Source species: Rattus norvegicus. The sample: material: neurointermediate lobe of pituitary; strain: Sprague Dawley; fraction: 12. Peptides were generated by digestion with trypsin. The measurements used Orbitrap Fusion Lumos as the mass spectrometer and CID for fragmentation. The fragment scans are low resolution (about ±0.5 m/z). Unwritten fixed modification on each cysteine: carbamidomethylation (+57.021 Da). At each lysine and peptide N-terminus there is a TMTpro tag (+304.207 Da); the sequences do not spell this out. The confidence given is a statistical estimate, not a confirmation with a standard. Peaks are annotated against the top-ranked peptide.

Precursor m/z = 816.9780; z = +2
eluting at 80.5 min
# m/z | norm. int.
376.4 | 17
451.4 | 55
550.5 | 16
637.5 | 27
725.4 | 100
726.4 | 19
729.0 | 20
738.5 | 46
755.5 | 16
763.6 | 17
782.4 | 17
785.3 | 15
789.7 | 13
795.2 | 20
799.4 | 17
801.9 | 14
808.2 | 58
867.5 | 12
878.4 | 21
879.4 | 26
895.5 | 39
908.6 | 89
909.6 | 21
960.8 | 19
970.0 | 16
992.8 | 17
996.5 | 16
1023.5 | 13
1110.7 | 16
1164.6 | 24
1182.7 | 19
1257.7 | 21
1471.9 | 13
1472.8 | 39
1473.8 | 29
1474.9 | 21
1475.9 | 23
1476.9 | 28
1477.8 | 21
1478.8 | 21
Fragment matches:
ion	m/z
b1	376.4
y1	451.4
y2	550.5
y3	637.5
b4	725.4
b4 13C	726.4
y4	738.5
b5	782.4
precursor-H2O^2+	808.2
a6	867.5
b6	895.5
y6	908.6
y6 13C	909.6
b7	996.5
y7	1023.5
y8	1110.7
b9-H2O	1164.6
b9	1182.7
y9	1257.7
ID: AFSDGITSVK [0.99]
Modified residues: only the fixed ones | Chemical formula: C61[13C]14H123N13[15N]4O22 | Theoretical neutral mass: 1631.9380 Da | Error: +2.1 ppm | Bonds covered: 9 of 9 | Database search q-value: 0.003 | From protein: Asparagine synthetase [glutamine-hydrolyzing] (Asns, P49088) | Neutral mass: 1631.941 Da